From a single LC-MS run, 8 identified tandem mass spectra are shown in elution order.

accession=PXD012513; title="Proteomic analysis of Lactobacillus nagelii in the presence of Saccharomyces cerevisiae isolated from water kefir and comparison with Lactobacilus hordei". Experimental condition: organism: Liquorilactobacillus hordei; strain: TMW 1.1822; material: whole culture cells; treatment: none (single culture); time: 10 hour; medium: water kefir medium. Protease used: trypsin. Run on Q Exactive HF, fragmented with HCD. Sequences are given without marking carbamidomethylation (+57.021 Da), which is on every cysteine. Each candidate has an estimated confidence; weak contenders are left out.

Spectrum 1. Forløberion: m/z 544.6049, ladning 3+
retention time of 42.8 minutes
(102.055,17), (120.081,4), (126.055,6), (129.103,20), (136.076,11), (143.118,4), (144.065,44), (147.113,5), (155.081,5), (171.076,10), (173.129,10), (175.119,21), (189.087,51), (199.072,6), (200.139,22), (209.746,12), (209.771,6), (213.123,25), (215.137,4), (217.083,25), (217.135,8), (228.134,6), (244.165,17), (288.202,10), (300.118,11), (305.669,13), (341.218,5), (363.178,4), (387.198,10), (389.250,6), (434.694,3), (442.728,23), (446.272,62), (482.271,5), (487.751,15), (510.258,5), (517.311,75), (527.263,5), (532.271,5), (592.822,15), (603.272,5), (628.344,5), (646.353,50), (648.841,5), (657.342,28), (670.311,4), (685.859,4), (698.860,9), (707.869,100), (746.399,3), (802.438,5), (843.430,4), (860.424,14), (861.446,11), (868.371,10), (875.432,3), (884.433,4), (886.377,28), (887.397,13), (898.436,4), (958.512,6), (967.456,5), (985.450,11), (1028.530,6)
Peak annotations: 175.12 y1, 288.20 y2, 389.25 y3, 446.27 y4, 517.31 y5, 646.35 y6, 802.44 y8, 1028.53 y10, 592.82 y11^2+, 657.34 y12^2+, 707.87 y13^2+, 217.08 b2, 603.27 b5, 886.38 b8, 985.45 b9, 628.34 y6-18, 648.84 y12-17^2+, 698.86 y13-18^2+, 199.07 b2-18, 300.12 b3-18, 868.37 b8-18, 434.69 b8-18^2+, 967.46 b9-18, 189.09 a2, 215.14 int TL, 387.20 int TER, 102.06 immonium E
Call: DTTERPEGVEAGTLR isolated at M+1 - 0.99
Residues the ladder does not order: D1-T2, P6-E7

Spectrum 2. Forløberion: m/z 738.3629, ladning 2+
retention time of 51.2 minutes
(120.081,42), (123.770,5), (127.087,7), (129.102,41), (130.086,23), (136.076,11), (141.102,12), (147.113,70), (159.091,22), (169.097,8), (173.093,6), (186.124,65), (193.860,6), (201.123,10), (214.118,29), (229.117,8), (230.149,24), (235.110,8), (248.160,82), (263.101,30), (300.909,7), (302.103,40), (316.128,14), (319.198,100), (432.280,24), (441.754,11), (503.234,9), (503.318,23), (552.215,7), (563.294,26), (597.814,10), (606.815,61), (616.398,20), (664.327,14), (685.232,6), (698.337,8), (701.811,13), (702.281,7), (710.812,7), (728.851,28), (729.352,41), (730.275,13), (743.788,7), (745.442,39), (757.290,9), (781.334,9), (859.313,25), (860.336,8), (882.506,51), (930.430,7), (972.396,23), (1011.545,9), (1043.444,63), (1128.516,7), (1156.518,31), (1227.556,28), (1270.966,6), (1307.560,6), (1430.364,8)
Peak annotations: 147.11 y1, 248.16 y2, 319.20 y3, 432.28 y4, 503.32 y5, 616.40 y6, 745.44 y7, 882.51 y8, 441.75 y8^2+, 1011.55 y9, 563.29 y10^2+, 606.82 y11^2+, 664.33 y12^2+, 263.10 b2, 730.28 b6, 859.31 b7, 972.40 b8, 1043.44 b9, 1156.52 b10, 1227.56 b11, 129.10 y1-18, 130.09 y1-17, 230.15 y2-18, 597.81 y11-18^2+, 235.11 a2, 702.28 a6, 728.85 precursor-18^2+, 729.35 precursor-17^2+, 173.09 int AT, 120.08 immonium F
Call: FDSNEHELAIATK isolated at M+1 - 0.99
Residues the ladder does not order: none

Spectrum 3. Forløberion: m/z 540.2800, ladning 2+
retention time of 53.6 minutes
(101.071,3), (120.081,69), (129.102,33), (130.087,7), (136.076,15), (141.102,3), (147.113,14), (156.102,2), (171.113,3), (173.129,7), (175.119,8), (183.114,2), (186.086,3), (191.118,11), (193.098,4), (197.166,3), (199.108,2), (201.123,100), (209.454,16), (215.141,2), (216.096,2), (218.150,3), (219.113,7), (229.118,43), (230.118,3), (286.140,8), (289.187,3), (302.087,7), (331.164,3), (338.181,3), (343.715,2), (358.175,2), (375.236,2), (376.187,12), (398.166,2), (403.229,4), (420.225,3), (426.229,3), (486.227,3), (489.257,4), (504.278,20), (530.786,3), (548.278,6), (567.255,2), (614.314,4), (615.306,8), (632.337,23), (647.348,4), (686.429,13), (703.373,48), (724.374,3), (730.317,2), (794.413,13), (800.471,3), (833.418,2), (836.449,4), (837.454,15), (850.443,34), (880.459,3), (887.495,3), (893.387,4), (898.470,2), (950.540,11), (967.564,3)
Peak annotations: 147.11 y1, 218.15 y2, 289.19 y3, 403.23 y4, 504.28 y5, 632.34 y6, 703.37 y7, 850.44 y8, 229.12 b2, 376.19 b3, 129.10 y1-18, 130.09 y1-17, 615.31 y6-17, 833.42 y8-17, 358.18 b3-18, 201.12 a2, 186.09 int NA, 191.12 int FA-28, 216.10 int TN, 219.11 int FA, 101.07 immonium Q, 120.08 immonium F
Call: DLFAQTNAAK isolated at M+1 - 0.99
Residues the ladder does not order: D1-L2

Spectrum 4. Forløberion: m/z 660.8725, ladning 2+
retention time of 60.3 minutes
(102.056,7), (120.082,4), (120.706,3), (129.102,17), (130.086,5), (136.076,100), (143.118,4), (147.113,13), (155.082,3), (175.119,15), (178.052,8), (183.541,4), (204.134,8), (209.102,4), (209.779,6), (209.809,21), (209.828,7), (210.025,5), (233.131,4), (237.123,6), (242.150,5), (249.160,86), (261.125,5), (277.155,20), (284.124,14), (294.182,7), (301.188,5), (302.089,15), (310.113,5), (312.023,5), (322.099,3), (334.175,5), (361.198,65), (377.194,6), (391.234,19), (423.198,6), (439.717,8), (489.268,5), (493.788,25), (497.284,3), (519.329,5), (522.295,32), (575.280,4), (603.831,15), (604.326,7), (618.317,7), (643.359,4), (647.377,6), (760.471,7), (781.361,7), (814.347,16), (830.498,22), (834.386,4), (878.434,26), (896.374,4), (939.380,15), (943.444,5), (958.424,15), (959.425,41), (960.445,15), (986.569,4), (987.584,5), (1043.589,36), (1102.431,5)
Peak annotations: 147.11 y1, 294.18 y2, 391.23 y3, 519.33 y4, 760.47 y6, 986.57 y8, 493.79 y8^2+, 1043.59 y9, 522.30 y9^2+, 603.83 y10^2+, 277.16 b2, 334.18 b3, 129.10 y1-18, 130.09 y1-17, 249.16 a2, 155.08 int GP, 242.15 int IQ, 284.12 int GPE, 102.06 immonium E, 120.08 immonium F, 136.08 immonium Y
Call: LYGPEIQKPFK isolated at M+1 - 0.99
Residues the ladder does not order: P4-E5, I6-Q7

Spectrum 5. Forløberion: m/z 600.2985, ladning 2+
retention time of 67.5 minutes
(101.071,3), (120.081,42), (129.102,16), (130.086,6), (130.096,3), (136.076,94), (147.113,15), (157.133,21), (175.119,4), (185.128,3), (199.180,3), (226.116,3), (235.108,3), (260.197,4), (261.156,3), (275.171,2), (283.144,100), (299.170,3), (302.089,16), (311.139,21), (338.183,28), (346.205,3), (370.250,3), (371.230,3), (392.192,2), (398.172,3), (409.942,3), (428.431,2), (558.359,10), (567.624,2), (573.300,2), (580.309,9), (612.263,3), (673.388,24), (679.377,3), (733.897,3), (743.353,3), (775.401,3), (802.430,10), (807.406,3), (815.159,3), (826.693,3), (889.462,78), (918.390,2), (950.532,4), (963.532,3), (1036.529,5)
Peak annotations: 147.11 y1, 260.20 y2, 558.36 y5, 673.39 y6, 802.43 y7, 889.46 y8, 1036.53 y9, 311.14 b2, 398.17 b3, 129.10 y1-18, 130.09 y1-17, 371.23 y3-17, 283.14 a2, 235.11 int FS, 299.17 int GIQ, 101.07 immonium Q, 120.08 immonium F, 136.08 immonium Y
Call: YFSEN(deam)GIQIK - 0.99
Residues the ladder does not order: G6-Q8

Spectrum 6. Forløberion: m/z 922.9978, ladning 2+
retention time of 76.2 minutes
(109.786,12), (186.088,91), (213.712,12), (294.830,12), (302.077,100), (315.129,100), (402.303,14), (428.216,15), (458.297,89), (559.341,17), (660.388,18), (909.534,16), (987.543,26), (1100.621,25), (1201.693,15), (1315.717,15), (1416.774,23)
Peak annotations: 458.30 y4, 559.34 y5, 660.39 y6, 987.54 y9, 1100.62 y10, 1201.69 y11, 1315.72 y12, 1416.77 y13, 186.09 b2, 315.13 b3, 428.22 b4
Call: NAEITNTLNNVTTPTIK isolated at M+1 - 0.99
Residues the ladder does not order: N1-A2, N9-V11, P14-K17

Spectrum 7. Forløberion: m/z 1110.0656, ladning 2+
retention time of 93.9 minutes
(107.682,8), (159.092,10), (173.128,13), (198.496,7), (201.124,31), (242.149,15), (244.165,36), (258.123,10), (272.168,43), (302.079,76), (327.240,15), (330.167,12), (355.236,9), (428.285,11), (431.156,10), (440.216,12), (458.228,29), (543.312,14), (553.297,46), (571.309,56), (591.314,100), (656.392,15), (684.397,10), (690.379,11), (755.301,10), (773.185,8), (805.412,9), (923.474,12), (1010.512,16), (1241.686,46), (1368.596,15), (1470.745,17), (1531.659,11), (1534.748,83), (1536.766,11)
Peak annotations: 244.17 y2, 591.31 y5, 690.38 y6, 805.41 y7, 1534.75 y14, 242.15 b3, 355.24 b4, 571.31 b6, 684.40 b7, 1470.75 y14-64, 553.30 b6-18, 327.24 a4, 543.31 a6, 173.13 int IS-28, 201.12 int IS, 330.17 int ISE
Call: LAGISELPEGM(ox)SVIDVPSYPK isolated at M+1 - 0.90
Residues the ladder does not order: L1-G3, S5-E6, P8-I14, P17-Y19, P20-K21

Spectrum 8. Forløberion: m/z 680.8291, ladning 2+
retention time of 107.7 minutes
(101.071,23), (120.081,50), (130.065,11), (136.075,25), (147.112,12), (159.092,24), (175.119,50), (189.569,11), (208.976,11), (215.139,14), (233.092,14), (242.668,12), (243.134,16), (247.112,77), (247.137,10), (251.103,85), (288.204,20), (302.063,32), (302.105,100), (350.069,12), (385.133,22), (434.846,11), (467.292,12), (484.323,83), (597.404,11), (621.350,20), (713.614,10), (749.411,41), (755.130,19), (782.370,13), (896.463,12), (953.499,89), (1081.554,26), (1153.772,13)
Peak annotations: 175.12 y1, 288.20 y2, 621.35 y4, 749.41 y5, 896.46 y6, 953.50 y7, 1081.55 y8, 251.10 a2, 101.07 immonium Q, 120.08 immonium F, 136.08 immonium Y, 159.09 immonium W
Call: DYQGFQFWLR isolated at M+1 - 0.99
Residues the ladder does not order: D1-Y2, F7-W8